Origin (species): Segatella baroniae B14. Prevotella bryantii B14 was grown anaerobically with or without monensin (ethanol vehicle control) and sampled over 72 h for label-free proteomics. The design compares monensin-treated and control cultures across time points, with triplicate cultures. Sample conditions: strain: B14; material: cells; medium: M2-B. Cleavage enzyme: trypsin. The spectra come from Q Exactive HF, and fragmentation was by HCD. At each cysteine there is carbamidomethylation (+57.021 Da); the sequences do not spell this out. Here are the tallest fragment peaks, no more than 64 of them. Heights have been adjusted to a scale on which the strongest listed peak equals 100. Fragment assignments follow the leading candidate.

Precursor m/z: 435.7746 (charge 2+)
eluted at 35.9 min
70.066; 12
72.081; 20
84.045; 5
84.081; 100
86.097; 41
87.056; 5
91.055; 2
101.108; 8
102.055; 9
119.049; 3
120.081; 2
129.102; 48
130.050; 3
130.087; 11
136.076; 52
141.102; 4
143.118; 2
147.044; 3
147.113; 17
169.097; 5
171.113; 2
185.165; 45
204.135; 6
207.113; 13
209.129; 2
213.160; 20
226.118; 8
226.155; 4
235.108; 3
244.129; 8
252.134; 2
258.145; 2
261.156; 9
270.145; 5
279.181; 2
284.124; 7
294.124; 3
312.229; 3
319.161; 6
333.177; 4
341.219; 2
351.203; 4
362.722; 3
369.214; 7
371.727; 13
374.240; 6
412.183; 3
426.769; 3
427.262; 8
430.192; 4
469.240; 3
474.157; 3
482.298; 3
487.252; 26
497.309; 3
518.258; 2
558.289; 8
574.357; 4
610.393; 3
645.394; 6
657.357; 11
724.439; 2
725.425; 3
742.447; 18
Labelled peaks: y1 147.113 | y2 261.156 | y3 374.240 | y5 574.357 | y6 645.394 | y7 742.447 | y7++ 371.727 | b2 226.155 | b5 497.309 | b6 610.393 | b7 724.439 | b7++ 362.722 | y1-H2O 129.102 | y1-NH3 130.087 | y2-NH3 244.129 | y7-NH3 725.425 | b2-NH3 209.129 | b3-H2O 279.181 | a1 101.108 | prec-H2O++ 426.769 | prec-NH3++ 427.262 | int PAT-H2O 252.134 | int PAT 270.145 | int PATV 369.214 | int PATVL 482.298 | immonium P 70.066 | immonium V 72.081 | immonium K-NH3 84.081 | immonium L/I 86.097 | immonium N 87.056
Candidate: KPATVLNK
Certainty: near certain, 99%
Close rivals: none in contention
Formula: C39H71N11O11
Mass error: +1.4 ppm
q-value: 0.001
Source protein: Ribosomal subunit interface protein (raiA, D8DU26)
Residues: 45-52
Species: Segatella baroniae
Measured neutral mass: 869.535 Da
Specificity: one end was not made by the enzyme
Residues whose order the peaks leave open: T4-V5